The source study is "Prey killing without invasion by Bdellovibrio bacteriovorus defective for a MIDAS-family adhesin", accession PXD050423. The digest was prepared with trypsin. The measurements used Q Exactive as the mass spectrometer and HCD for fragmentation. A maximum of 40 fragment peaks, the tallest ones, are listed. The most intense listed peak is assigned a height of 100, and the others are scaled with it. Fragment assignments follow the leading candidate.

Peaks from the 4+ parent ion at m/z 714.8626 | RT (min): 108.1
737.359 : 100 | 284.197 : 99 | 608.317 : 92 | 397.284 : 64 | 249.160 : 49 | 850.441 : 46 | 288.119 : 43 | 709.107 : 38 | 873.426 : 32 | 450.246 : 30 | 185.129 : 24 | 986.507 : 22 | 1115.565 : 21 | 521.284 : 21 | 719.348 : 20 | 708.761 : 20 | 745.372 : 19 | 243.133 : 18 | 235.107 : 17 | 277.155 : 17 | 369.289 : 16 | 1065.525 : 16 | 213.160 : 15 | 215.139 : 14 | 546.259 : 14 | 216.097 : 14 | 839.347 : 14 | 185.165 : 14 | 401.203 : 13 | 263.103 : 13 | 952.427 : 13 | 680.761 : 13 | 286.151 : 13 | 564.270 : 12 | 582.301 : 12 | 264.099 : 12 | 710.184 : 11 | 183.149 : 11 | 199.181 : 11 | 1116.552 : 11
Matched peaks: 450.25 is y3 +FQR | 521.28 is y4 +A | 608.32 is y5 +S | 737.36 is y6 +E | 850.44 is y7 +I | 1065.53 is y9 +SQ | 277.16 is b2 +LY | 564.27 is b5 +TGE | 286.15 is y2-NH3 | 719.35 is y6-H2O | 546.26 is b5-H2O | 1116.55 is b19-NH3^2+ | 249.16 is a2 | 215.14 is int. EI-CO | 216.10 is int. SQ | 235.11 is int. FS | 243.13 is int. EI | 288.12 is int. TGE | 401.20 is int. TGEI | 582.30 is int. PLFSH | 745.37 is int. PLFSHY
Top hit: LYTGEIPLFSHYQIESQIESAFQR (0.90)
Mods: none
Elemental formula: C131H194N32O40
Precursor error: +2.9 ppm
Bonds covered: 8 of 23
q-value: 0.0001
Precursor neutral mass: 2855.421 Da